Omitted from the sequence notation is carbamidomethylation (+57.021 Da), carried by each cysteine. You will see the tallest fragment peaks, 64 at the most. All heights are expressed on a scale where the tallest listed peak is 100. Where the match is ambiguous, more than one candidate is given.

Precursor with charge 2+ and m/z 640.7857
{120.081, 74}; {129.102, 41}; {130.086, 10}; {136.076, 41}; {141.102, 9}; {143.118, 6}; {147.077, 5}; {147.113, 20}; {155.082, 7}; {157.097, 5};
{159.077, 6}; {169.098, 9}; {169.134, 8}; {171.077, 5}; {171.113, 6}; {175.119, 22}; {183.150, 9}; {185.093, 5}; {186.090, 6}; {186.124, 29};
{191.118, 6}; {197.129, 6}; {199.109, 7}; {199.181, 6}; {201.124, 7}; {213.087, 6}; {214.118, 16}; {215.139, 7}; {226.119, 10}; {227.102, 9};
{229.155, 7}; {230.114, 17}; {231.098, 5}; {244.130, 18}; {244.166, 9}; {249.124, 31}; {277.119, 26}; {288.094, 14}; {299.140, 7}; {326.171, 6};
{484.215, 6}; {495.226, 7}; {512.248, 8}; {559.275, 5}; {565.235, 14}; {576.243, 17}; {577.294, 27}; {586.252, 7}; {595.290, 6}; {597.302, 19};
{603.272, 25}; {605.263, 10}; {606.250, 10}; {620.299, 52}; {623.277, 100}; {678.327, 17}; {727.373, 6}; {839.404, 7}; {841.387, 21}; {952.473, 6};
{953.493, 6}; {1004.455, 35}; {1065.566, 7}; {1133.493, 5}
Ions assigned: [(175.119, "y1"), (565.235, "y4"), (678.327, "y5"), (841.387, "y6"), (1004.455, "y7"), (1133.493, "y8"), (277.119, "b2"), (249.124, "a2"), (120.081, "imm. F"), (136.076, "imm. Y")]
Leading candidate: FEYYLCTER - 0.99
Modifications: only the fixed ones | Calculated mass: 1279.5543 Da | Intensity explained: 30% | Bond coverage: 6 of 8 | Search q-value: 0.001 | Observed mass: 1279.557 Da | Order not shown by the fragments: C6-E8

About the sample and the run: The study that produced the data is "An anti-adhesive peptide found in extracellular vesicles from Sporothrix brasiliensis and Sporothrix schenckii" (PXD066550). Sample source (organism): Sporothrix sp. Protease: trypsin. The mass spectrometer used was Orbitrap Exploris 480, with HCD as the fragmentation method.